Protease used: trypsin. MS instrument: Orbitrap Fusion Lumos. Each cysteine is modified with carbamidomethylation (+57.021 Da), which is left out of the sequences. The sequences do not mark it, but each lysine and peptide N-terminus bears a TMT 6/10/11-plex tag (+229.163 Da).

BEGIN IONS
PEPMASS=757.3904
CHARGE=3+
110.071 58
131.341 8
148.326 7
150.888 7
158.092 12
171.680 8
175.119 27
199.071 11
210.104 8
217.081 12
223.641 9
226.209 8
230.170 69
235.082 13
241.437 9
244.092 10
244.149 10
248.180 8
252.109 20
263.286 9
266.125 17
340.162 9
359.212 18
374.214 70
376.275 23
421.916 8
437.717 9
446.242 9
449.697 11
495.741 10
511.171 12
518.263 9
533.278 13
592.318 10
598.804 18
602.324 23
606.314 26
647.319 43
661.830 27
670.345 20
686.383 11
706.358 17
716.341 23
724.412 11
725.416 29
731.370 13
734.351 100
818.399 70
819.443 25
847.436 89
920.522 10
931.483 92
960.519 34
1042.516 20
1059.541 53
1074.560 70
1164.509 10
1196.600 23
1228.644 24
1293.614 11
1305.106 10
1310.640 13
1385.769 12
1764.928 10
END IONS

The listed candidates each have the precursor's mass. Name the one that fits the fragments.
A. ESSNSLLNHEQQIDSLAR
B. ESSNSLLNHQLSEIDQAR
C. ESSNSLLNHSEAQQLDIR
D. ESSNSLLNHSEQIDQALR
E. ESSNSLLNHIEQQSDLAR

The answer is B, ESSNSLLNHQLSEIDQAR. b and y ions matched in the spectrum: 15 for A, 20 for B, 14 for C, 16 for D and 14 for E.

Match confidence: near certain, 99%
Peak assignments:
175.119: y1
374.214: y3
602.324: y5
731.370: y6
818.399: y7
931.483: y8
1059.541: y9
1196.600: y10
598.804: y10 2+
1310.640: y11
359.212: b1
446.242: b2
533.278: b3
647.319: b4
734.351: b5
847.436: b6
960.519: b7
1074.560: b8
606.314: b9 2+
670.345: b10 2+
158.092: y1-NH3
1042.516: y9-NH3
1293.614: y11-NH3
716.341: b5-H2O
661.830: b10-NH3 2+
706.358: a5
819.443: a6
199.071: internal SE-H2O
217.081: internal SE
244.092: internal DQ
252.109: internal NH
266.125: internal HQ
110.071: Imm-H
230.170: whole tag